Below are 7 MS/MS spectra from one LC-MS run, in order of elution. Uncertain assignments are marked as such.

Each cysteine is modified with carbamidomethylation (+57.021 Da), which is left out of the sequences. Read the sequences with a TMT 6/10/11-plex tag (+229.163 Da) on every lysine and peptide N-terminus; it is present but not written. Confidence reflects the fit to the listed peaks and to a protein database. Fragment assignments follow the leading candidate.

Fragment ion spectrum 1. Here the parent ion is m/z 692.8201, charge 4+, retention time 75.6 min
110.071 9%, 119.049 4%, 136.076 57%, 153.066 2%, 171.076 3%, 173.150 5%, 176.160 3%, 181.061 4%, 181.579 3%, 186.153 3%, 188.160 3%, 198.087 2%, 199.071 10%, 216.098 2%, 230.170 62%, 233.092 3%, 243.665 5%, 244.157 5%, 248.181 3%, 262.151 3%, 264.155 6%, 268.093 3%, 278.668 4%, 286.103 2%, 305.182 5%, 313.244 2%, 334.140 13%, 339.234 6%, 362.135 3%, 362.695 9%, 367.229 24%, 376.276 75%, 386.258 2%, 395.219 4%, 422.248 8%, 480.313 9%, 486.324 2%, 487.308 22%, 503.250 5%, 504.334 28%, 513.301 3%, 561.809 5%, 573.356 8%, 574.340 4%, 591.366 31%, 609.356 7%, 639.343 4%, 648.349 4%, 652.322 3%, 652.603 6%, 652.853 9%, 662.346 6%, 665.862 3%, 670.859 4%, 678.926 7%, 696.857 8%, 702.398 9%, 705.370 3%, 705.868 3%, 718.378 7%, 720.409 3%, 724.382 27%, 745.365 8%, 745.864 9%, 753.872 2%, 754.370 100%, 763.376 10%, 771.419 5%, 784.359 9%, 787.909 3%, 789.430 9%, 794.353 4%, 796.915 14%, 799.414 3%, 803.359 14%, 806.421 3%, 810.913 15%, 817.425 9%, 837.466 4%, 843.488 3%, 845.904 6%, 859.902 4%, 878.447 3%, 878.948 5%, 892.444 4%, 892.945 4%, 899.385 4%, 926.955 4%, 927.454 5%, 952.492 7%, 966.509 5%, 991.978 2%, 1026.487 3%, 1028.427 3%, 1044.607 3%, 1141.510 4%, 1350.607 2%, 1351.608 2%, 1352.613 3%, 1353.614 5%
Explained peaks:
- 376.28: y1 +K
- 504.33: y2 +Q
- 591.37: y3 +S
- 720.41: y4 +E
- 367.23: b1 +H
- 480.31: b2 +L
- 609.36: b3 +E
- 305.18: b3++
- 724.38: b4 +D
- 362.70: b4++
- 837.47: b5 +L
- 966.51: b6 +E
- 561.81: b7++ +R
- 662.35: b9++ +SN
- 803.36: b11++ +S(+79.97)D
- 859.90: b12++ +I
- 486.32: y2-H2O
- 487.31: y2-NH3
- 244.16: y2-NH3++
- 573.36: y3-H2O
- 574.34: y3-NH3
- 702.40: y4-H2O
- 789.43: y5-H3PO4
- 395.22: y5-H3PO4++
- 952.49: y6-H3PO4
- 696.86: b10-H3PO4++
- 754.37: b11-H3PO4++
- 794.35: b11-H2O++
- 810.91: b12-H3PO4++
- 892.44: b13-H3PO4++
- 339.23: a1
- 198.09: int SQ-H2O
- 216.10: int SQ
- 110.07: immonium H
- 136.08: immonium Y
- 230.17: intact tag
- 892.95: b13-H3PO4++ isotope
ID: HLEDLERSNS(+79.97)DIYS(+79.97)ESQK
Certainty: strong, 90%
Other candidates: HLEDLERS(+79.97)NSDIYS(+79.97)ESQK (very weak, 5%)
Positional isomers that this scan does not fully resolve.
Modifications: phosphorylation on S10 and phosphorylation on S14
Formula: C105[13C]8H182N28[15N]2O46P2
Theoretical neutral mass: 2767.2509 Da
Organism: Plasmodium falciparum

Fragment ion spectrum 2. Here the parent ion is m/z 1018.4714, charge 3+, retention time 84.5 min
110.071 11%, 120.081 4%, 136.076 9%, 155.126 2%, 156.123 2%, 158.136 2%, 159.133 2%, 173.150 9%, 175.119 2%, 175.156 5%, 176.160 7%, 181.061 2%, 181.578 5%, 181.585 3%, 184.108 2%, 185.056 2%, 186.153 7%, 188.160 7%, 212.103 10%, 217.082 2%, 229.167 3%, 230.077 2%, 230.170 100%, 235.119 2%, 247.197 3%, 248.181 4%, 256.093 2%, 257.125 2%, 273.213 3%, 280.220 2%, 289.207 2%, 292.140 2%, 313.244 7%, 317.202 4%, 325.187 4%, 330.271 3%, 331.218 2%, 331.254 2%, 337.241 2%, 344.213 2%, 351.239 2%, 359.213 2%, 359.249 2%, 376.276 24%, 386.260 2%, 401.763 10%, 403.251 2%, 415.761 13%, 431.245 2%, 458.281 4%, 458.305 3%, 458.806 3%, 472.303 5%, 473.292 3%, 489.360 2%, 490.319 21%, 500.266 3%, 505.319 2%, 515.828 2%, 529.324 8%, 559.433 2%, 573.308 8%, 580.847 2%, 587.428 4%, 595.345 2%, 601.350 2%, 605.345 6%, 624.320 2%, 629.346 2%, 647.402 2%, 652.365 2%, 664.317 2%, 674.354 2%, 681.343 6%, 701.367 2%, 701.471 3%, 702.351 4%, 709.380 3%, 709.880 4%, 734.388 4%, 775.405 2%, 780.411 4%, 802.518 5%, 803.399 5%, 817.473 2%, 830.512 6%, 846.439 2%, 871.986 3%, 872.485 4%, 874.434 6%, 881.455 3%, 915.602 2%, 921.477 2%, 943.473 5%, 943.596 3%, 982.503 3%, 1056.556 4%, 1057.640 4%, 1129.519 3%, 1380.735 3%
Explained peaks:
- 376.28: y1 +K
- 490.32: y2 +N
- 605.35: y3 +D
- 734.39: y4 +E
- 881.46: y5 +F
- 982.50: y6 +T
- 587.43: b1 +K
- 701.47: b2 +N
- 351.24: b2++
- 830.51: b3 +E
- 415.76: b3++
- 943.60: b4 +I
- 472.30: b4++
- 1057.64: b5 +N
- 529.32: b5++
- 709.38: b8++ +MND
- 359.25: y1-NH3
- 473.29: y2-NH3
- 559.43: a1
- 802.52: a3
- 915.60: a4
- 120.08: immonium F
- 230.17: intact tag
- 709.88: b8++ isotope
ID: KNEINMNDQDS(+79.97)DETFEDNK
Certainty: strong, 90%
Other candidates: KNEINMNDQDSDET(+79.97)FEDNK (very weak, 10%)
Positional isomers that this scan does not fully resolve.
Modifications: phosphorylation on S11
Formula: C115[13C]12H201N29[15N]3O50PS
Theoretical neutral mass: 3052.3941 Da
Organism: Plasmodium falciparum

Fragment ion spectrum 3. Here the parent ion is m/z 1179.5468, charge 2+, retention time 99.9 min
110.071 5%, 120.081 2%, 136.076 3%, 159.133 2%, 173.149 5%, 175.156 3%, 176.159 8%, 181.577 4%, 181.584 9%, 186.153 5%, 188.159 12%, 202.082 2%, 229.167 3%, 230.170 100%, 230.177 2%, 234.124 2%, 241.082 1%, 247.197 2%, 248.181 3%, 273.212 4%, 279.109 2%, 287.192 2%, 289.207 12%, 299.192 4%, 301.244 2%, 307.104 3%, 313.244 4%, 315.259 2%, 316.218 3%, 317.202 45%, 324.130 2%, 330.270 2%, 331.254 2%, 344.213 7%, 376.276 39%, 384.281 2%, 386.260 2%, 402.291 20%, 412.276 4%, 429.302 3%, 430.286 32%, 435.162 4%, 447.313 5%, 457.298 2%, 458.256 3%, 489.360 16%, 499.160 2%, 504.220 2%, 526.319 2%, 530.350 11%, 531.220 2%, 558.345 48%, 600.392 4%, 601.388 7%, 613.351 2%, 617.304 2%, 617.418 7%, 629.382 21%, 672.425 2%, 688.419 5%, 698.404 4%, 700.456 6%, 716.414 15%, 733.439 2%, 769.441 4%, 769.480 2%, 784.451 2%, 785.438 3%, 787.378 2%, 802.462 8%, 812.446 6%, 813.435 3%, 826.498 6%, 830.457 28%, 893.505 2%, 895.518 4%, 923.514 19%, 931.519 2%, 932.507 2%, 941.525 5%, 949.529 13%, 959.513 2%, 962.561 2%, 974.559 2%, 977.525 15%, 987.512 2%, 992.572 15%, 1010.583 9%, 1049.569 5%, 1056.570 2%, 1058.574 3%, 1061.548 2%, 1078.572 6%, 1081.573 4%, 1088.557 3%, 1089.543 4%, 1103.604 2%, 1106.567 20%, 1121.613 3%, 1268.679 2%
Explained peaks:
- 376.28: y1 +K
- 489.36: y2 +L
- 617.42: y3 +Q
- 317.20: b1 +S
- 430.29: b2 +I
- 558.35: b3 +Q
- 629.38: b4 +A
- 716.41: b5 +S
- 830.46: b6 +N
- 977.53: b7 +F
- 1106.57: b8 +E
- 600.39: y3-NH3
- 700.46: y4-CH4SO
- 412.28: b2-H2O
- 698.40: b5-H2O
- 812.45: b6-H2O
- 813.44: b6-NH3
- 959.51: b7-H2O
- 1088.56: b8-H2O
- 1089.54: b8-NH3
- 289.21: a1
- 402.29: a2
- 530.35: a3
- 601.39: a4
- 688.42: a5
- 802.46: a6
- 949.53: a7
- 1078.57: a8
- 202.08: int SN
- 120.08: immonium F
- 230.17: intact tag
ID: SIQASNFEPS(+79.97)GS(+79.97)M(+15.99)QLK
Certainty: very strong, 99%
Modifications: phosphorylation on S10, phosphorylation on S12 and oxidation on M13
Formula: C89[13C]8H160N22[15N]2O37P2S
Theoretical neutral mass: 2357.0781 Da
Organism: Plasmodium falciparum

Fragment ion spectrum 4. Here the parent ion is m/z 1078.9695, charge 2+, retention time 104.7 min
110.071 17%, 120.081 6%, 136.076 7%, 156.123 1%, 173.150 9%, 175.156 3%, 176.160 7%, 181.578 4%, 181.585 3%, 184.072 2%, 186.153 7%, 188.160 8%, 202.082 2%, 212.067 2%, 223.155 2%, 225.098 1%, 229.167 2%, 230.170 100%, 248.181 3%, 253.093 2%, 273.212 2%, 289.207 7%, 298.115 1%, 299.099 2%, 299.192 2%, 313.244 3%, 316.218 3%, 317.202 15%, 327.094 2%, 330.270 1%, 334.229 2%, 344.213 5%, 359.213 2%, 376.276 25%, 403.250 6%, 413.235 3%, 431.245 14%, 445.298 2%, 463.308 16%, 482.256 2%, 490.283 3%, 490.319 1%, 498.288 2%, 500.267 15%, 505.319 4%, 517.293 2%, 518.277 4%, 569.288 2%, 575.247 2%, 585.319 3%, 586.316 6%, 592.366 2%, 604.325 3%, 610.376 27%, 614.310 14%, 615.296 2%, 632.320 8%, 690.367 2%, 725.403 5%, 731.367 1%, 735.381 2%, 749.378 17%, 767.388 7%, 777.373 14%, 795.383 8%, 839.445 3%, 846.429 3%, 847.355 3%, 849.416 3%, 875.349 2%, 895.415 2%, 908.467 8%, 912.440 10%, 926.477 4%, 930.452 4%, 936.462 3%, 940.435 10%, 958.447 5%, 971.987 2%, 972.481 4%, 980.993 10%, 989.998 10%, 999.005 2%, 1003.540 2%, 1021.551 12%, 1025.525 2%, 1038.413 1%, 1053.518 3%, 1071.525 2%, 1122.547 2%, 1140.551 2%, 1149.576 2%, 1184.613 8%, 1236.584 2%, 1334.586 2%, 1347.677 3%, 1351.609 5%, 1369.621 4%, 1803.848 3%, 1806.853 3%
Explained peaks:
- 376.28: y1 +K
- 463.31: y2 +S
- 610.38: y3 +F
- 725.40: y4 +D
- 839.45: y5 +N
- 317.20: b1 +S
- 431.25: b2 +N
- 875.35: b5 +S(+79.97)NY
- 1038.41: b6 +Y
- 445.30: y2-H2O
- 592.37: y3-H2O
- 908.47: y6-H3PO4
- 1021.55: y7-H3PO4
- 1184.61: y8-H3PO4
- 1347.68: y9-H3PO4
- 731.37: y10-H3PO4++
- 413.24: b2-H2O
- 500.27: b3-H3PO4
- 614.31: b4-H3PO4
- 777.37: b5-H3PO4
- 940.44: b6-H3PO4
- 1053.52: b7-H3PO4
- 289.21: a1
- 403.25: a2
- 847.36: a5
- 120.08: immonium F
- 136.08: immonium Y
- 230.17: intact tag
ID: SNS(+79.97)NYYIS(+79.97)NDFSK
Certainty: very strong, 99%
Modifications: phosphorylation on S3 and phosphorylation on S8
Formula: C83[13C]8H137N19[15N]2O35P2
Theoretical neutral mass: 2155.9270 Da
Organism: Plasmodium falciparum

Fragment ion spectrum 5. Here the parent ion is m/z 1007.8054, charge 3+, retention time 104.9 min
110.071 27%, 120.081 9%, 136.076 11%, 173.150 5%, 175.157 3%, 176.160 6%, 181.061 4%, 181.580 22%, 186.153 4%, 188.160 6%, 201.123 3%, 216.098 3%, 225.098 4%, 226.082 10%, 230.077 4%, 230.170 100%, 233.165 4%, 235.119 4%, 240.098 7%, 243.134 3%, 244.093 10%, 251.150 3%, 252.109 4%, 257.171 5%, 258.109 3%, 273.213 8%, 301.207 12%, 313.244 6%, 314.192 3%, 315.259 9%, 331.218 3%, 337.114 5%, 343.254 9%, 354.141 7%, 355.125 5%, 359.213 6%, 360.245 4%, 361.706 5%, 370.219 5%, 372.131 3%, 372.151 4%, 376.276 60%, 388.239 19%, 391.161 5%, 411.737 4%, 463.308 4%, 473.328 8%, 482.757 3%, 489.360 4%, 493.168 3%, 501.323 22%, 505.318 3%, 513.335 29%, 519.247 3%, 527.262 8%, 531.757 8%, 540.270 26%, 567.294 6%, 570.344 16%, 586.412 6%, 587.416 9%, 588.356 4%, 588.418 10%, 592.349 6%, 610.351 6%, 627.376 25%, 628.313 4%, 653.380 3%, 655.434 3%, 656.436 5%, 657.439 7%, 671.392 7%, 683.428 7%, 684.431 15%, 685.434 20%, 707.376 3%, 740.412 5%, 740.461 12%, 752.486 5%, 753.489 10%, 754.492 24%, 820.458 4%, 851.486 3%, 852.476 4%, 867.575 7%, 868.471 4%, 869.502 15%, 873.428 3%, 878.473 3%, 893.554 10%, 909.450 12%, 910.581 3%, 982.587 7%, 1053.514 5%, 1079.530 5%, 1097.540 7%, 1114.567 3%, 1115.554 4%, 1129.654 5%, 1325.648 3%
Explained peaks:
- 376.28: y1 +K
- 513.34: y2 +H
- 257.17: y2++
- 627.38: y3 +N
- 314.19: y3++
- 740.46: y4 +I
- 869.50: y5 +E
- 982.59: y6 +I
- 1129.65: y7 +F
- 301.21: b1 +A
- 388.24: b2 +S
- 501.32: b3 +L
- 588.36: b4 +S
- 610.35: y3-NH3
- 851.49: y5-H2O
- 852.48: y5-NH3
- 570.34: b4-H2O
- 671.39: b5-H3PO4
- 273.21: a1
- 360.25: a2
- 473.33: a3
- 354.14: int EQN-H2O
- 372.15: int EQN
- 391.16: int NEF
- 519.25: int EFIE
- 110.07: immonium H
- 120.08: immonium F
- 230.17: intact tag
ID: ASLST(+79.97)S(+79.97)QNDVEQNEFIEINHK
Certainty: strong, 90%
Other candidates: ASLS(+79.97)TS(+79.97)QNDVEQNEFIEINHK (very weak, 10%)
Positional isomers that this scan does not fully resolve.
Modifications: phosphorylation on T5 and phosphorylation on S6
Formula: C117[13C]8H201N31[15N]2O49P2
Theoretical neutral mass: 3020.3935 Da
Organism: Plasmodium falciparum

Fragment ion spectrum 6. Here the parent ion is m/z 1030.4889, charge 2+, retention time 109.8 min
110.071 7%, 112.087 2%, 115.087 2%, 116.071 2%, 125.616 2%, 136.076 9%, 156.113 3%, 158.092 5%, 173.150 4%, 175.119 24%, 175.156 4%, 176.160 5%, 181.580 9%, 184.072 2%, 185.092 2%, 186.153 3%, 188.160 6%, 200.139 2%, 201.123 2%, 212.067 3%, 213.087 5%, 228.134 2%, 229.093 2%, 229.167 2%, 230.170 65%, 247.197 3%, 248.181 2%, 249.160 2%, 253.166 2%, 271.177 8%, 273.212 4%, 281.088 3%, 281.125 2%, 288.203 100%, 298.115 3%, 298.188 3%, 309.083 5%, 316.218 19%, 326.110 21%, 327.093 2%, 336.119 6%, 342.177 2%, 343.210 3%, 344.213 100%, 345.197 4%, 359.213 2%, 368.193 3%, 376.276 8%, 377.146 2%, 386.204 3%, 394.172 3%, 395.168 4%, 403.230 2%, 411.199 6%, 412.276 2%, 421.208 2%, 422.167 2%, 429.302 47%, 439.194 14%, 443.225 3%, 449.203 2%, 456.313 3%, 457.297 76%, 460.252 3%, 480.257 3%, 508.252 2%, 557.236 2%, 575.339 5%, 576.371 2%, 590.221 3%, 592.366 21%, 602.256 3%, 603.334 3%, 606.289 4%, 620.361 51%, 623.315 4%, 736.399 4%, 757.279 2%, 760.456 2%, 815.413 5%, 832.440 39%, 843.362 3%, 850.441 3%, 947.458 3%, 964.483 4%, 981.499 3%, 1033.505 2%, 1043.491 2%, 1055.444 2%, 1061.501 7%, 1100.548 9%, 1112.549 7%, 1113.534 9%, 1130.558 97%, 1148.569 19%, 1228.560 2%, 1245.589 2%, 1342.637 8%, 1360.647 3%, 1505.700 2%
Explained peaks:
- 175.12: y1 +R
- 288.20: y2 +L
- 403.23: y3 +D
- 460.25: y4 +G
- 623.32: y5 +Y
- 736.40: y6 +L
- 850.44: y7 +N
- 964.48: y8 +N
- 344.21: b1 +N
- 457.30: b2 +L
- 620.36: b3 +Y
- 832.44: b5 +PD
- 158.09: y1-NH3
- 271.18: y2-NH3
- 386.20: y3-NH3
- 443.23: y4-NH3
- 606.29: y5-NH3
- 947.46: y8-NH3
- 1033.51: y9-H3PO4
- 557.24: y9-H2O++
- 1130.56: y10-H3PO4
- 1245.59: y11-H3PO4
- 1342.64: y12-H3PO4
- 1505.70: y13-H3PO4
- 603.33: b3-NH3
- 815.41: b5-NH3
- 1112.55: b8-H3PO4
- 316.22: a1
- 429.30: a2
- 592.37: a3
- 981.50: prec-H3PO4++
- 185.09: int PD-CO
- 200.14: int NL-CO
- 213.09: int PD
- 228.13: int NL
- 229.09: int NN
- 336.12: int YGD
- 342.18: int NNL
- 449.20: int LYGD
- 112.09: immonium R-NH3
- 136.08: immonium Y
- 230.17: intact tag
ID: NLYPDPS(+79.97)NNLYGDLR
Certainty: very strong, 99%
Modifications: phosphorylation on S7
Formula: C85[13C]4H136N22[15N]O31P
Theoretical neutral mass: 2058.9615 Da
Organism: Plasmodium falciparum

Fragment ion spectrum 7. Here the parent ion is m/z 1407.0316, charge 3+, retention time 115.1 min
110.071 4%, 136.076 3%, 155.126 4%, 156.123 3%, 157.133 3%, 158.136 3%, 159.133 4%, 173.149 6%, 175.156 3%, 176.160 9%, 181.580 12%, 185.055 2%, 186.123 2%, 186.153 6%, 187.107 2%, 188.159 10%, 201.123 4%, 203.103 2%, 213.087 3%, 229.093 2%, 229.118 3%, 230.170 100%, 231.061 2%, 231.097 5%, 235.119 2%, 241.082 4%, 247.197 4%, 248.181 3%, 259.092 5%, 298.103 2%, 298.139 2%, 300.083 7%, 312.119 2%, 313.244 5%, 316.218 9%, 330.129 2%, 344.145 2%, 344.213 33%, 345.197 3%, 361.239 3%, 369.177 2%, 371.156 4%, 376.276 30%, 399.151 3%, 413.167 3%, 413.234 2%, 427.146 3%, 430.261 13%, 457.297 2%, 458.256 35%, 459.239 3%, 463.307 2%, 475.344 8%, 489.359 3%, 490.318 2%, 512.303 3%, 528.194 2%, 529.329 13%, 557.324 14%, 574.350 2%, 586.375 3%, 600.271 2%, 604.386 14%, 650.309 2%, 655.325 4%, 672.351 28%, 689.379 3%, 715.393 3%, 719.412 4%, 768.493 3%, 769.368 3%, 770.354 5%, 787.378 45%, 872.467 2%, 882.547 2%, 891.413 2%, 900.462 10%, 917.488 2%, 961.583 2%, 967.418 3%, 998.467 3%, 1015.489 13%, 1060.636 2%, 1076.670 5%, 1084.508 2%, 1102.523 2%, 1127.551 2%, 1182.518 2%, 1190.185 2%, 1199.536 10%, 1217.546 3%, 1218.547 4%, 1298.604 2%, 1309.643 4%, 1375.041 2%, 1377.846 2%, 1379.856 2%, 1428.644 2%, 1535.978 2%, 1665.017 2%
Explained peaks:
- 376.28: y1 +K
- 475.34: y2 +V
- 604.39: y3 +E
- 719.41: y4 +D
- 1076.67: y5 +K
- 1190.19: y15++
- 344.21: b1 +N
- 458.26: b2 +N
- 557.32: b3 +V
- 672.35: b4 +D
- 787.38: b5 +D
- 900.46: b6 +L
- 1015.49: b7 +D
- 586.38: y3-H2O
- 655.33: b4-NH3
- 769.37: b5-H2O
- 770.35: b5-NH3
- 998.47: b7-NH3
- 1084.51: b8-H3PO4
- 1199.54: b9-H3PO4
- 1298.60: b10-H3PO4
- 316.22: a1
- 430.26: a2
- 529.33: a3
- 872.47: a6
- 201.12: int VT
- 203.10: int TE-CO
- 213.09: int TE-H2O
- 229.12: int DL
- 231.06: int DD
- 231.10: int TE
- 241.08: int EE-H2O
- 259.09: int EE
- 330.13: int VDD
- 344.15: int DDL
- 230.17: intact tag
ID: NNVDDLDS(+79.97)DVEEADVTEESAVETKKDEVK
Certainty: weak, 55%
Other candidates: NNVDDLDSDVEEADVTEES(+79.97)AVETKKDEVK (very weak, 20%); NNVDDLDSDVEEADVTEESAVET(+79.97)KKDEVK (very weak, 15%); NNVDDLDSDVEEADVT(+79.97)EESAVETKKDEVK (very weak, 10%)
Positional isomers that this scan does not fully resolve.
Organism: Plasmodium falciparum

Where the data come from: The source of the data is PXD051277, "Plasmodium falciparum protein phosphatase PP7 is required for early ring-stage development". The sample was sourced from Plasmodium falciparum 3D7. Protease: trypsin. Run on Orbitrap Eclipse, fragmented with HCD.